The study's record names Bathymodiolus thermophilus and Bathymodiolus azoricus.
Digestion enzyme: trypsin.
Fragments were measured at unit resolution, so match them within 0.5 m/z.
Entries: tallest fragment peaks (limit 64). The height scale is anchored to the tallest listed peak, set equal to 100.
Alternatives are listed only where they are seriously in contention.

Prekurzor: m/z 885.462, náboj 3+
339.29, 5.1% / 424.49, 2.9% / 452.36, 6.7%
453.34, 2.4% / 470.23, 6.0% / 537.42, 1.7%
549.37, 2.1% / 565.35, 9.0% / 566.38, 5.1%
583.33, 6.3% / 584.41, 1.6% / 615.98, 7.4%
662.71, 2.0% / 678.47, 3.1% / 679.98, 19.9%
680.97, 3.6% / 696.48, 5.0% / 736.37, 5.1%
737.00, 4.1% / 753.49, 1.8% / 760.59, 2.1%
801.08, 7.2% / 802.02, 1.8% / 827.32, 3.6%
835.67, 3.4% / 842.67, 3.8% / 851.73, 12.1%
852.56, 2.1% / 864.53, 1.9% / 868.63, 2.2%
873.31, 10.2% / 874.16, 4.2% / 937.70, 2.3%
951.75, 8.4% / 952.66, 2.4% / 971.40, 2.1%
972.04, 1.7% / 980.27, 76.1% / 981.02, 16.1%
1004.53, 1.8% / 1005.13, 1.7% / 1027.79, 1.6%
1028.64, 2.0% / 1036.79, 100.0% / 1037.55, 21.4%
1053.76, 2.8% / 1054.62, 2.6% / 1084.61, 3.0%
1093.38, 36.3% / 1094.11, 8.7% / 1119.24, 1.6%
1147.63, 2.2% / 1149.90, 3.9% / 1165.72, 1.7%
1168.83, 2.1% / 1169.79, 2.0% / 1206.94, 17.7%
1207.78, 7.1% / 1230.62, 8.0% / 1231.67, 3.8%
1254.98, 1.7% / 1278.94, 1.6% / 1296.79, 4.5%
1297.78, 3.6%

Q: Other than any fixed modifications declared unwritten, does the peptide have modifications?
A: No modifications to list.

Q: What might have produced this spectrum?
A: EINLIIGEATEIKPNENQVMVGDK (prob. 99%)

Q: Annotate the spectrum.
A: {"549.37": "y5", "1230.62": "y11", "615.98": "y11(2+)", "679.98": "y12(2+)", "801.08": "y14(2+)", "851.73": "y15(2+)", "951.75": "y17(2+)", "980.27": "y18(2+)", "1036.79": "y19(2+)", "1093.38": "y20(2+)", "1206.94": "y22(2+)", "470.23": "b4", "583.33": "b5", "696.48": "b6", "753.49": "b7", "1296.79": "b12", "1053.76": "b19(2+)", "1168.83": "b21(2+)", "339.29": "b3-H2O", "452.36": "b4-H2O", "565.35": "b5-H2O", "678.47": "b6-H2O", "584.41": "b5 13C", "1231.67": "y11 13C", "1297.78": "b12 13C"}

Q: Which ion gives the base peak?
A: m/z 1036.79 represents y19(2+), namely the last 19 residues (IGEATEIKPNENQVMVGDK), charge 2+.

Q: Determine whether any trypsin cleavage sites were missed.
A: No.

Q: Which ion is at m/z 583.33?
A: m/z 583.33 corresponds to b5, i.e. the first 5 residues (EINLI), charge 1+.

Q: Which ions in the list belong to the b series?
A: b4, b5, b6, b7, b12, b19 and b21.